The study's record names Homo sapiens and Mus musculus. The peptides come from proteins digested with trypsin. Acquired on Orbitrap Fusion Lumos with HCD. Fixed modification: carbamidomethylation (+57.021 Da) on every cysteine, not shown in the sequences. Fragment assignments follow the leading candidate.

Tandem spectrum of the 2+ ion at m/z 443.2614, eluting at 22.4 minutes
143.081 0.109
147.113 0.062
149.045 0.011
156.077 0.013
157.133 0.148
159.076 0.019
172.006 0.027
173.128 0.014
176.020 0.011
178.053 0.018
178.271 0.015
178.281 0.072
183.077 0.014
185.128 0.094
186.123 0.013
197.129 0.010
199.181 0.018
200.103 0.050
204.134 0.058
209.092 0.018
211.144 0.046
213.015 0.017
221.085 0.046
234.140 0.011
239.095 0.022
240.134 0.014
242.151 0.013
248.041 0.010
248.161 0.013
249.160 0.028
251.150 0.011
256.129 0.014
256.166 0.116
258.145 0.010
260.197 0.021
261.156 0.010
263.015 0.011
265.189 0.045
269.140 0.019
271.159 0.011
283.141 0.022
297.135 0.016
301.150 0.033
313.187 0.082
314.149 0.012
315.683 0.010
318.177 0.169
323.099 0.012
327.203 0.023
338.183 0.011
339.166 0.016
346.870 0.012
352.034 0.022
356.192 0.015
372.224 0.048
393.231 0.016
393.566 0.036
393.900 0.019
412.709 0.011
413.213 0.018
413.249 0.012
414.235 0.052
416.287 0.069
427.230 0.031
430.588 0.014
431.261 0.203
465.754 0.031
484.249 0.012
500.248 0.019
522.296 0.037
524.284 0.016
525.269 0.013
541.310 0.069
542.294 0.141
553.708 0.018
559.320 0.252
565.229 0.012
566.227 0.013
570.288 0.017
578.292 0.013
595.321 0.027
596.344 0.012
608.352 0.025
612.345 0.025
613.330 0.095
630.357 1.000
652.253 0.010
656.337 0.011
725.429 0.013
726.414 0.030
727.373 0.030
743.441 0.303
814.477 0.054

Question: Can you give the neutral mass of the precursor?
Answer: M = (m/z − 1.00728) × 2 = 884.508 Da.

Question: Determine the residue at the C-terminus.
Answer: It is lysine (K).

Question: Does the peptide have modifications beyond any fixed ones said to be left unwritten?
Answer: None to report.

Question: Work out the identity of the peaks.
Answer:
147.113 y1 +K
204.134 y2 +G
318.177 y3 +N
431.261 y4 +L
559.320 y5 +Q
630.357 y6 +A
315.683 y6^2
743.441 y7 +I
372.224 y7^2
814.477 y8 +A
143.081 b2 +AA
256.166 b3 +I
327.203 b4 +A
186.123 y2-H2O
301.150 y3-NH3
413.249 y4-H2O
414.235 y4-NH3
542.294 y5-NH3
613.330 y6-NH3
726.414 y7-NH3
157.133 internal AI-CO
185.128 internal AI
200.103 internal AQ
242.151 internal QL
313.187 internal IAQ
356.192 internal QLN
413.213 internal QLNG
427.230 internal AQLN

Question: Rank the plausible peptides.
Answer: AAIAQLNGK
Estimated confidence: 0.99

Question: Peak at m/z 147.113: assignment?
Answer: m/z 147.113, ion y1, the last residue (K), charge 1+.

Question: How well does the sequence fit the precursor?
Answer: From the calculated m/z, 443.2613, an error of +0.3 ppm follows.